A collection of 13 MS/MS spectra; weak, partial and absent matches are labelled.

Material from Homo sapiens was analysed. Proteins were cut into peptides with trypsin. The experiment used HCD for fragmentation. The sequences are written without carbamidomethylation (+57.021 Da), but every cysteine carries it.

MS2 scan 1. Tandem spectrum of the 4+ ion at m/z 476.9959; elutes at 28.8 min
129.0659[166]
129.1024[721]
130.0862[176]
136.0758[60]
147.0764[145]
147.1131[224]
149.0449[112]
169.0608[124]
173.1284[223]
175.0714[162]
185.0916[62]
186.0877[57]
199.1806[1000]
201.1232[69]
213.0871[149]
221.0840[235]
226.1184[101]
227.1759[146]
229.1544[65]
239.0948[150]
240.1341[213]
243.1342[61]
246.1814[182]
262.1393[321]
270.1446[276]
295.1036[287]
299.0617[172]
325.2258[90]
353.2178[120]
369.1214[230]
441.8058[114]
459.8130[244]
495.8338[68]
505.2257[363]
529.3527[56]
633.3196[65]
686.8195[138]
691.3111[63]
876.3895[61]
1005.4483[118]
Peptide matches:
1) IISSIEQKEENKGGEDK with an M+1 precursor (0.90)
Intensity explained: 44%
Order not shown by the fragments: S3-K8, E9-N11, G13-E15
Labelled peaks:
m/z 129.1024: y1-H2O
m/z 130.0862: y1-NH3
m/z 147.1131: y1
m/z 199.1806: a2
m/z 227.1759: b2
m/z 262.1393: y2
m/z 505.2257: y5
m/z 633.3196: y6
m/z 686.8195: y12-H2O++
m/z 1005.4483: y9

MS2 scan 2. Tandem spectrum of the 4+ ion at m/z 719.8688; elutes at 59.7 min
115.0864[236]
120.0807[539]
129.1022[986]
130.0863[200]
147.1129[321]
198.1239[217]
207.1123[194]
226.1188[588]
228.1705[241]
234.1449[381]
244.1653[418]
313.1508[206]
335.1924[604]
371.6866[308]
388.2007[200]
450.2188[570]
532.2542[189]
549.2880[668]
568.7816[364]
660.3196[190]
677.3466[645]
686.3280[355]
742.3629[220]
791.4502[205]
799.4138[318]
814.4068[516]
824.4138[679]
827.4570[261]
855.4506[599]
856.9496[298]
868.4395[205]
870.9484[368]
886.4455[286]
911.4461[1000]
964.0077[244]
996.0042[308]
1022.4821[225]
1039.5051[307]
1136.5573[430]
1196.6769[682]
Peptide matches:
1) VKCSGPGLSPGM[+15.9949]VRANLPQSFQVDTSK (0.99)
Intensity explained: 78%
Order not shown by the fragments: V1-K2, S4-G5, P6-G7, P10-N16
Labelled peaks:
m/z 120.0807: imm. F
m/z 129.1022: y1-H2O
m/z 130.0863: y1-NH3
m/z 147.1129: y1
m/z 198.1239: int(PQ-CO)
m/z 226.1188: int(PQ)
m/z 228.1705: b2
m/z 234.1449: y2
m/z 313.1508: int(PQS)
m/z 335.1924: y3
m/z 388.2007: b3
m/z 450.2188: y4
m/z 532.2542: b5
m/z 549.2880: y5
m/z 568.7816: y10++
m/z 660.3196: y6-NH3
m/z 677.3466: y6
m/z 686.3280: b7
m/z 799.4138: b8
m/z 814.4068: b16++
m/z 824.4138: y7
m/z 868.4395: b9-H2O
m/z 870.9484: b17++
m/z 886.4455: b9
m/z 911.4461: y8
m/z 964.0077: y18-CH4SO++
m/z 996.0042: y18++
m/z 1022.4821: y9-NH3
m/z 1039.5051: y9
m/z 1136.5573: y10

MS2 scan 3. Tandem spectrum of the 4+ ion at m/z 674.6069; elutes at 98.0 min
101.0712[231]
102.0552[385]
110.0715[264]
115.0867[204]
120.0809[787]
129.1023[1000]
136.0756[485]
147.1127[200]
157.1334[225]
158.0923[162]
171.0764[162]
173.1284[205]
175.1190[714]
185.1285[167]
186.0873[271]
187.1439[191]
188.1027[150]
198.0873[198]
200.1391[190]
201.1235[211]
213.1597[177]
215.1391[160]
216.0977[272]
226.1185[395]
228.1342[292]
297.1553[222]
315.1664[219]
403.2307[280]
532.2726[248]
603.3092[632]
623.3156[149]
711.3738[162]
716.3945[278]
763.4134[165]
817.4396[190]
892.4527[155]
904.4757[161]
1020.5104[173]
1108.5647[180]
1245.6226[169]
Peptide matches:
1) KGGPSPGDVEAIKNAIANASTLAEVER with an M+1 precursor (0.90)
Intensity explained: 34%
Order not shown by the fragments: K1-I12, K13-A15, I16-A19, V25-E26
Labelled peaks:
m/z 102.0552: imm. E
m/z 158.0923: y1-NH3
m/z 175.1190: y1
m/z 226.1185: b3-NH3
m/z 403.2307: y3
m/z 532.2726: y4
m/z 603.3092: y5
m/z 711.3738: b15++
m/z 716.3945: y6
m/z 817.4396: y7
m/z 904.4757: y8
m/z 1108.5647: b12

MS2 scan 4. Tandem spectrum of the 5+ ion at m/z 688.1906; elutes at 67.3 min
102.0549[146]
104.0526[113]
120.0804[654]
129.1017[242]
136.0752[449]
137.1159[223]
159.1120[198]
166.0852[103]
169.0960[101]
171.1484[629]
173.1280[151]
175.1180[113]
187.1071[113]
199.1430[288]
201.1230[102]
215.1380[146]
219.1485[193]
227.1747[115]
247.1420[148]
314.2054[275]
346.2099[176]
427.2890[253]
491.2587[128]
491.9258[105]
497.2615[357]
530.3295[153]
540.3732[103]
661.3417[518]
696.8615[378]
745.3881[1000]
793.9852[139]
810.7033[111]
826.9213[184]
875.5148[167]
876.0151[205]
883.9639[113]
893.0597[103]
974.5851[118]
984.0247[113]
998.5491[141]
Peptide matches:
1) VVFVFGPDKKLKLSILYPATTGRNFDEILR (0.90)
Intensity explained: 73%
Order not shown by the fragments: V4-L16, T20-D26, E27-L29
Labelled peaks:
m/z 102.0549: imm. E
m/z 120.0804: imm. F
m/z 136.0752: imm. Y
m/z 169.0960: int(PA)
m/z 171.1484: a2
m/z 173.1280: int(LS-CO)
m/z 175.1180: y1
m/z 199.1430: b2
m/z 201.1230: int(LS)
m/z 219.1485: int(VF-CO)
m/z 227.1747: int(IL)
m/z 247.1420: int(VF)
m/z 314.2054: int(LSI)
m/z 346.2099: b3
m/z 427.2890: int(LSIL)
m/z 497.2615: y13+++
m/z 530.3295: y4
m/z 661.3417: y11++
m/z 696.8615: y12++
m/z 745.3881: y13++
m/z 826.9213: y14++
m/z 893.0597: b16++
m/z 974.5851: b17++

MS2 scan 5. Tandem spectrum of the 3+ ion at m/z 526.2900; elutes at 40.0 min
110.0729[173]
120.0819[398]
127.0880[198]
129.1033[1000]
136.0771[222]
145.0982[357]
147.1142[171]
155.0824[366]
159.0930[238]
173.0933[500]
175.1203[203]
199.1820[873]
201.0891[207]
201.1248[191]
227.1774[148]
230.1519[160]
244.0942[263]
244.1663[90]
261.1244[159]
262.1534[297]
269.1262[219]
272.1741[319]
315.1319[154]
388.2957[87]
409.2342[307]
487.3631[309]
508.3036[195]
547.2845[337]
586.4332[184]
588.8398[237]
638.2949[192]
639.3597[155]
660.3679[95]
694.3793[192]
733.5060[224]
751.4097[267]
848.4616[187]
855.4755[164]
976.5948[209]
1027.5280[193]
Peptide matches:
1) [+42.0106]-RTTAENEFVVLKK (0.90)
Intensity explained: 33%
Order not shown by the fragments: R1-T2, A4-E5, N6-E7, L11-K12
Labelled peaks:
m/z 120.0819: imm. F
m/z 129.1033: y1-H2O
m/z 147.1142: y1
m/z 272.1741: a2
m/z 315.1319: int(AEN)
m/z 388.2957: y3
m/z 487.3631: y4
m/z 586.4332: y5
m/z 588.8398: y10++
m/z 639.3597: y11++
m/z 733.5060: y6
m/z 976.5948: y8

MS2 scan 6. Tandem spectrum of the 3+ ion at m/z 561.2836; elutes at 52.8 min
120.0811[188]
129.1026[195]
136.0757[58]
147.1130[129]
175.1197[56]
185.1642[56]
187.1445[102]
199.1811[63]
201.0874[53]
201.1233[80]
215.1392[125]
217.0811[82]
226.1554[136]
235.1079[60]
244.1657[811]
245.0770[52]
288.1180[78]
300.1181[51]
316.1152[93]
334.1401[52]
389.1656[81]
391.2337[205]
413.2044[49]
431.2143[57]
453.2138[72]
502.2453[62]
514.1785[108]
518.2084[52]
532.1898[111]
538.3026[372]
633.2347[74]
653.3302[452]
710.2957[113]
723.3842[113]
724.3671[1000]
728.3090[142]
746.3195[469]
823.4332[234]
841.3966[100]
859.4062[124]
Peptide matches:
1) ITSEAEDLVAN[+0.9840]FFPK (0.99)
Intensity explained: 83%
Order not shown by the fragments: I1-T2, S3-E4, A5-D7
Labelled peaks:
m/z 120.0811: imm. F
m/z 129.1026: y1-H2O
m/z 147.1130: y1
m/z 187.1445: a2
m/z 201.0874: int(EA)
m/z 215.1392: b2
m/z 217.0811: int(SE)
m/z 226.1554: y2-H2O
m/z 244.1657: y2
m/z 245.0770: int(ED)
m/z 288.1180: int(SEA)
m/z 316.1152: int(AED)
m/z 334.1401: int(AN[+0.9840]F)
m/z 389.1656: int(TSEA)
m/z 391.2337: y3
m/z 413.2044: b4-H2O
m/z 431.2143: b4
m/z 538.3026: y4
m/z 653.3302: y5
m/z 724.3671: y6
m/z 728.3090: b7-H2O
m/z 746.3195: b7
m/z 823.4332: y7
m/z 841.3966: b8-H2O
m/z 859.4062: b8

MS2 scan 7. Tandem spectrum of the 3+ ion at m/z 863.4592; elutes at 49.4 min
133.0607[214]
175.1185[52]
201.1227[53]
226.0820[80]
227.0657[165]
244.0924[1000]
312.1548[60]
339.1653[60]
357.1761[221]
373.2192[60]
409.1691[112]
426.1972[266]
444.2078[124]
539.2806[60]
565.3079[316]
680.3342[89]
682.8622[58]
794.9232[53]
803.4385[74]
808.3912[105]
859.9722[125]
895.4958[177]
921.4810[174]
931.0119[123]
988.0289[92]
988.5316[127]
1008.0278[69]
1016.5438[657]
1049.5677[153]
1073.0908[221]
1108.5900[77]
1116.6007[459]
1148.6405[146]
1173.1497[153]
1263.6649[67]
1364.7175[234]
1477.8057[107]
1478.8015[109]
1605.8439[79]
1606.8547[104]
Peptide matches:
1) DQLSLGNAALQITDVKLQDAGVYR (0.99)
Intensity explained: 92%
Order not shown by the fragments: D1-Q2, A20-Y23
Labelled peaks:
m/z 175.1185: y1
m/z 201.1227: int(LS)
m/z 226.0820: b2-H2O
m/z 227.0657: b2-NH3
m/z 244.0924: b2
m/z 339.1653: b3-H2O
m/z 357.1761: b3
m/z 426.1972: b4-H2O
m/z 444.2078: b4
m/z 539.2806: b5-H2O
m/z 565.3079: y5
m/z 680.3342: y6
m/z 682.8622: y12++
m/z 794.9232: y14-NH3++
m/z 803.4385: y14++
m/z 808.3912: y7
m/z 859.9722: y15++
m/z 895.4958: y16++
m/z 921.4810: y8
m/z 931.0119: y17++
m/z 988.0289: y18++
m/z 988.5316: y18++ M+1
m/z 1008.0278: y19-NH3++
m/z 1016.5438: y19++
m/z 1049.5677: y9
m/z 1073.0908: y20++
m/z 1116.6007: y21++
m/z 1148.6405: y10
m/z 1173.1497: y22++
m/z 1263.6649: y11
m/z 1364.7175: y12
m/z 1477.8057: y13
m/z 1478.8015: y13 M+1
m/z 1605.8439: y14
m/z 1606.8547: y14 M+1

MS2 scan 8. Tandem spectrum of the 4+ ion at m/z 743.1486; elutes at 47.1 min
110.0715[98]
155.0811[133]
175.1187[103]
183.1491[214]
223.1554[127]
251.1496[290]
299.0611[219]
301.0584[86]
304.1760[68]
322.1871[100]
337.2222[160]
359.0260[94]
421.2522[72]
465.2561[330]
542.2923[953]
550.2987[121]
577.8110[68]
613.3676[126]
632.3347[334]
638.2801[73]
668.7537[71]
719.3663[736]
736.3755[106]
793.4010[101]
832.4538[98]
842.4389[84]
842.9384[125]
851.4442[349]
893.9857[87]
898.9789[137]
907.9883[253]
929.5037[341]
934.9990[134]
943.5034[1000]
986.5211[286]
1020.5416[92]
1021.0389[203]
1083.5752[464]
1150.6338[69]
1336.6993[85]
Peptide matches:
1) HLAVEWGPQNIRVNSLAPGPISGTEGLR with an M+1 precursor (0.90)
Intensity explained: 85%
Order not shown by the fragments: H1-L2, P8-S15, G23-L27
Labelled peaks:
m/z 110.0715: imm. H
m/z 155.0811: int(GP)
m/z 175.1187: y1
m/z 223.1554: a2
m/z 251.1496: b2
m/z 304.1760: b3-H2O
m/z 322.1871: b3
m/z 421.2522: b4
m/z 465.2561: y9++
m/z 542.2923: y11++
m/z 550.2987: b5
m/z 577.8110: y12++
m/z 632.3347: y6
m/z 719.3663: y7
m/z 736.3755: b6
m/z 793.4010: b7
m/z 832.4538: y8
m/z 842.4389: b15-H2O++
m/z 842.9384: b15-H2O++ M+1
m/z 851.4442: b15++
m/z 898.9789: b16-H2O++
m/z 907.9883: b16++
m/z 929.5037: y9
m/z 934.9990: b17-NH3++
m/z 943.5034: b17++
m/z 986.5211: y10
m/z 1020.5416: b19++
m/z 1021.0389: b19++ M+1
m/z 1083.5752: y11

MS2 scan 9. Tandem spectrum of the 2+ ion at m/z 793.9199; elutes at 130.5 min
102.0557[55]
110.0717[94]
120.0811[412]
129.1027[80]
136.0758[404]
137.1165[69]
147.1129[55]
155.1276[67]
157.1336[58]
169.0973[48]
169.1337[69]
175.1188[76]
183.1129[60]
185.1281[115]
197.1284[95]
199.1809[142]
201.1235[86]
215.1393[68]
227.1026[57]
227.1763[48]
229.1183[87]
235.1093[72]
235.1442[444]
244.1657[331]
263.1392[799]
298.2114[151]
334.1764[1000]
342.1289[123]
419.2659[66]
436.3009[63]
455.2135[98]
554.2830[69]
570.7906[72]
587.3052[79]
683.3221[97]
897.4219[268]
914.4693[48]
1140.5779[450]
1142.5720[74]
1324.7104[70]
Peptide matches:
1) VYALPEDLVEVN[+0.9840]PK (0.99)
Intensity explained: 71%
Order not shown by the fragments: V1-Y2, P5-V9, E10-N12
Labelled peaks:
m/z 102.0557: imm. E
m/z 129.1027: y1-H2O
m/z 136.0758: imm. Y
m/z 147.1129: y1
m/z 157.1336: int(AL-CO)
m/z 185.1281: int(AL)
m/z 201.1235: int(DL-CO)
m/z 227.1026: int(PE)
m/z 229.1183: int(DL)
m/z 235.1093: int(YA)
m/z 235.1442: a2
m/z 244.1657: y2
m/z 263.1392: b2
m/z 334.1764: b3
m/z 342.1289: int(PED)
m/z 455.2135: int(LPED)
m/z 554.2830: int(PEDLV)
m/z 570.7906: y10++
m/z 587.3052: y5
m/z 683.3221: int(PEDLVE)
m/z 1140.5779: y10
m/z 1324.7104: y12

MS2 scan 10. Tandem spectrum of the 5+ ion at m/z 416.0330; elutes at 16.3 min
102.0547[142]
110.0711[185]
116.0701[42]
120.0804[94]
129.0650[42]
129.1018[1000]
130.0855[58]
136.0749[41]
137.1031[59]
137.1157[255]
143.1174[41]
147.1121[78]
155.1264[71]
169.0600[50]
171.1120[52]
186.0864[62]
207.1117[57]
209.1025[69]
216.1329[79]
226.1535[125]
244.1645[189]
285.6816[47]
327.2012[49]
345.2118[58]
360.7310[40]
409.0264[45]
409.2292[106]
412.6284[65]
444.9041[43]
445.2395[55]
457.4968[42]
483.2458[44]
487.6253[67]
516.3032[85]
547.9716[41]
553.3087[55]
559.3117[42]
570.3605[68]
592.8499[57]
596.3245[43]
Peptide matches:
1) SKGQESFKKQEKTPKTPK (0.90)
Intensity explained: 58%
Order not shown by the fragments: S1-K2, G3-Q4, S6-K8, K9-T13, P14-K15
Labelled peaks:
m/z 102.0547: imm. E
m/z 120.0804: imm. F
m/z 129.1018: y1-H2O
m/z 130.0855: y1-NH3
m/z 147.1121: y1
m/z 216.1329: b2
m/z 226.1535: y2-H2O
m/z 244.1645: y2
m/z 285.6816: y5++
m/z 327.2012: y3-H2O
m/z 345.2118: y3
m/z 412.6284: parent-NH3^5
m/z 516.3032: y13+++
m/z 559.3117: y14+++
m/z 570.3605: y5
m/z 592.8499: y10++

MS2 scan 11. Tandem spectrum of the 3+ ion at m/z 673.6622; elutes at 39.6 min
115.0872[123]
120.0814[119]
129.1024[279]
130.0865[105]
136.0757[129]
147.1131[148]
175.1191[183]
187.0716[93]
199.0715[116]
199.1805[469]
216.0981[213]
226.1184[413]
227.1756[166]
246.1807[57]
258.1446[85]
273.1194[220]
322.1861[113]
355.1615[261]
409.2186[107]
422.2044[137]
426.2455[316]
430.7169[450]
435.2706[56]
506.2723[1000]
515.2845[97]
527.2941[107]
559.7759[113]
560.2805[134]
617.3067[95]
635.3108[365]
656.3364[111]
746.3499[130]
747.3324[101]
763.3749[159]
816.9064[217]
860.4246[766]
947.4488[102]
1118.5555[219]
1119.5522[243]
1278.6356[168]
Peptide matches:
1) EGISEEKSQ[+0.9840]GLPQEPSFR (0.90)
2) EGISEEKSQGLPQEPSFR with an M+1 precursor (0.05)
Intensity explained: 55%
Order not shown by the fragments: E1-G2, I3-S4, E5-L11
Labelled peaks, taking the likeliest candidate:
m/z 120.0814: imm. F
m/z 175.1191: y1
m/z 187.0716: b2
m/z 226.1184: int(PQ)
m/z 258.1446: int(EK)
m/z 322.1861: y2
m/z 355.1615: int(PQE)
m/z 409.2186: y3
m/z 422.2044: y7-NH3++
m/z 430.7169: y7++
m/z 506.2723: y4
m/z 617.3067: y5-H2O
m/z 635.3108: y5
m/z 746.3499: y6-NH3
m/z 763.3749: y6
m/z 816.9064: y14++
m/z 860.4246: y7

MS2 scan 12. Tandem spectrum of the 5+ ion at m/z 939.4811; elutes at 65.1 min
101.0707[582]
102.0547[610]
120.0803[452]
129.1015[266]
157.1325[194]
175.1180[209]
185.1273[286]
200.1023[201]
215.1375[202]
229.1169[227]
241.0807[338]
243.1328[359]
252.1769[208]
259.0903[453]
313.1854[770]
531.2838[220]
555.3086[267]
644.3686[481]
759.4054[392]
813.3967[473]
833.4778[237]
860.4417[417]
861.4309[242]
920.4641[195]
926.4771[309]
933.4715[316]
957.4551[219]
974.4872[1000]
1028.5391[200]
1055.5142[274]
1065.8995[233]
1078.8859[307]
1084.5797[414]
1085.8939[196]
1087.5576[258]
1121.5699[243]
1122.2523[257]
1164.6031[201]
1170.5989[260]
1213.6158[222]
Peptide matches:
1) IAQLEEELEEEQGNTELINDRLKKANLQIDQINTDLNLER with an M+1 precursor (0.45)
2) IAQLEEELEEEQGNTELINDRLKKAN[+0.9840]LQIDQINTDLNLER (0.10)
3) IAQLEEELEEEQGN[+0.9840]TELINDRLKKANLQIDQINTDLNLER (0.10)
4) IAQLEEELEEEQGNTELINDRLKKANLQ[+0.9840]IDQINTDLNLER (0.10)
Labelled peaks, taking the likeliest candidate:
m/z 101.0707: imm. Q
m/z 102.0547: imm. E
m/z 157.1325: a2
m/z 175.1180: y1
m/z 185.1273: b2
m/z 200.1023: int(AQ)
m/z 215.1375: int(LE-CO)
m/z 229.1169: int(ID)
m/z 241.0807: int(EE-H2O)
m/z 243.1328: int(LE)
m/z 259.0903: int(EE)
m/z 313.1854: b3
m/z 531.2838: y4
m/z 555.3086: b5
m/z 644.3686: y5
m/z 759.4054: y6
m/z 813.3967: b7
m/z 860.4417: y7
m/z 926.4771: b8
m/z 957.4551: y8-NH3
m/z 974.4872: y8
m/z 1055.5142: b9
m/z 1084.5797: y28+++
m/z 1087.5576: y9
m/z 1121.5699: b29+++

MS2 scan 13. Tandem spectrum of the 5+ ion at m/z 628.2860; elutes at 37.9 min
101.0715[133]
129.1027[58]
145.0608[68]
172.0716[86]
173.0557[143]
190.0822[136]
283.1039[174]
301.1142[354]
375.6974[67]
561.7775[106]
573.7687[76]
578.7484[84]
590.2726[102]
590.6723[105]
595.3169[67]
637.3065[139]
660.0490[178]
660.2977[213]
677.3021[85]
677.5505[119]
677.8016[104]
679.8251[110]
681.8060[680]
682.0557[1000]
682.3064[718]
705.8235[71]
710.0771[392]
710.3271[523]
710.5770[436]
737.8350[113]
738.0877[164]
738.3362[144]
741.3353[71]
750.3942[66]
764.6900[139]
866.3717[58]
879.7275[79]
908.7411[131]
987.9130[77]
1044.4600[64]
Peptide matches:
1) N[+0.9840]GQISSEEPKQEEEREQGSDEISHHEK (0.85)
Intensity explained: 20%
Order not shown by the fragments: N1-G2, S6-E8, P9-E21, S23-K27
Labelled peaks:
m/z 101.0715: imm. Q
m/z 129.1027: y1-H2O
m/z 145.0608: a2
m/z 173.0557: b2
m/z 283.1039: b3-H2O
m/z 301.1142: b3
m/z 375.6974: y6++
m/z 637.3065: y5
m/z 750.3942: y6
m/z 764.6900: y19+++
m/z 879.7275: y22+++
m/z 908.7411: y23+++